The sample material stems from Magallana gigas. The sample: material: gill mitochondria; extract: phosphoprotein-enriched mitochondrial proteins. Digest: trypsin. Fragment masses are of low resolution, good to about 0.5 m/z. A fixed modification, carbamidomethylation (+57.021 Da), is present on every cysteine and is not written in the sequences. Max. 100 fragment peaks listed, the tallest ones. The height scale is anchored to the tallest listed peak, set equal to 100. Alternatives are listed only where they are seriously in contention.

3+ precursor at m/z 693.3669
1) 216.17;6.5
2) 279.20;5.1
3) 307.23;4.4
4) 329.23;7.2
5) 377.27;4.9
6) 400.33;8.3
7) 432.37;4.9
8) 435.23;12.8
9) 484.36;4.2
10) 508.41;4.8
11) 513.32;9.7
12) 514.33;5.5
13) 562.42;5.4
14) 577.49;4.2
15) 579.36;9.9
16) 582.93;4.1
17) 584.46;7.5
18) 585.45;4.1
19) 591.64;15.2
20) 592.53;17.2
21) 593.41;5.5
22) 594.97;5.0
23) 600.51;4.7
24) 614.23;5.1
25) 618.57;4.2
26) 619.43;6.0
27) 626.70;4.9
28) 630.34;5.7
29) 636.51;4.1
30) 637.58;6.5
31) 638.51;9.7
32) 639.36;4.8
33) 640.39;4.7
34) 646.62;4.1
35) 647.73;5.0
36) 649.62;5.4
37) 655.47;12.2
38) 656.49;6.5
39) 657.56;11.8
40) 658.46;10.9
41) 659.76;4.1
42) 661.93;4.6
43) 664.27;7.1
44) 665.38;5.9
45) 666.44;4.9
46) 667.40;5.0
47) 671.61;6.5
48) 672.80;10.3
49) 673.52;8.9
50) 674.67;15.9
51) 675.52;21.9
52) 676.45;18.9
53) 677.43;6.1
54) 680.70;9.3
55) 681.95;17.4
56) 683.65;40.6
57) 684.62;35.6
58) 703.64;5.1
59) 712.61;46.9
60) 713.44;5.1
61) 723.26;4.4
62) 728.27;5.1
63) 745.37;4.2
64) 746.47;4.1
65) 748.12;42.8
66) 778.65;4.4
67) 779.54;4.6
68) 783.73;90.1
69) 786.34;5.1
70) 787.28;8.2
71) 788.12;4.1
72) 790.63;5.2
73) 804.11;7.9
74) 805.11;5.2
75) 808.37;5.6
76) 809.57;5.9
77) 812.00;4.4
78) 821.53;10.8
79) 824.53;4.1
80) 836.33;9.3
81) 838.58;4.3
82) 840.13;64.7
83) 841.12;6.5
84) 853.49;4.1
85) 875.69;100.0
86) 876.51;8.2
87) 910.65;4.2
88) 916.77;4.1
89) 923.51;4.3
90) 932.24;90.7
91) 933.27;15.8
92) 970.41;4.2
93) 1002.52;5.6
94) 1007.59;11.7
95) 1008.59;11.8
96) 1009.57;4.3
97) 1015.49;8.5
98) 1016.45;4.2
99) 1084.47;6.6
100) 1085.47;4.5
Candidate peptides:
1) SQIAIAAGNESHIITPQEAK (very strong)
Molecular formula: C89H148N26O31 | Monoisotopic mass: 2077.0804 Da | Intensity explained: 47% | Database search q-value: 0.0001 | Neutral mass: 2077.079 Da
Matched peaks: 216.17 (b2), 400.33 (b4), 513.32 (b5), 584.46 (b6), 655.47 (b7), 656.49 (b7 isotope), 673.52 (y6), 683.65 (y12++), 712.61 (y13++), 748.12 (y14++), 783.73 (y15++), 786.34 (y7), 840.13 (y16++), 875.69 (y17++), 932.24 (y18++)